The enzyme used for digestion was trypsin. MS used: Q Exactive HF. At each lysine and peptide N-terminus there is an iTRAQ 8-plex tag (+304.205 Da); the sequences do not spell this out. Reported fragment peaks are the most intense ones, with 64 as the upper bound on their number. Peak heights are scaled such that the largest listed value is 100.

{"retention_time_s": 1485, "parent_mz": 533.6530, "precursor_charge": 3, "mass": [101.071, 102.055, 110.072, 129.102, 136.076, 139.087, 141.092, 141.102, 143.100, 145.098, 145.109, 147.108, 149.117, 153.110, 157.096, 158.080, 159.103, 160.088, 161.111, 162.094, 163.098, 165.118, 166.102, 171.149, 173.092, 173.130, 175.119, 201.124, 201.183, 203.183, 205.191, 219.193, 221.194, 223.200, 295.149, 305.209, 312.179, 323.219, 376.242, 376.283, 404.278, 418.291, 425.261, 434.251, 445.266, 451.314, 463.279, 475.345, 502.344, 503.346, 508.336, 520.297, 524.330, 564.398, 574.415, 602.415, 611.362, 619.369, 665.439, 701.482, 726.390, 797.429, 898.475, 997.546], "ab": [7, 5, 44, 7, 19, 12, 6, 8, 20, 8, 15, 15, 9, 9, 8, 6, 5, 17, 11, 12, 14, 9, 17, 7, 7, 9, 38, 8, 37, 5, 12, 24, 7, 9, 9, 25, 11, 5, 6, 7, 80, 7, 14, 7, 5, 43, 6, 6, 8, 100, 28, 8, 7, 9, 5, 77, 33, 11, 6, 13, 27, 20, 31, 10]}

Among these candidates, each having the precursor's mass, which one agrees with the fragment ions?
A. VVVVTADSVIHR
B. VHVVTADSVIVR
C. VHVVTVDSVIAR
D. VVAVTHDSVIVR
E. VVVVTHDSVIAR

VVVVTADSVIHR, choice A.

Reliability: 99%
What each peak is:
110.072: imm(H)
145.098: internal TA-CO
173.092: internal TA
173.130: internal VT-CO
175.119: y1
201.124: internal VT
295.149: y2-NH3
312.179: y2
376.283: a1
404.278: b1
425.261: y3
475.345: a2
503.346: b2
524.330: y4
574.415: a3
602.415: b3
611.362: y5
701.482: b4
726.390: y6
797.429: y7
898.475: y8
997.546: y9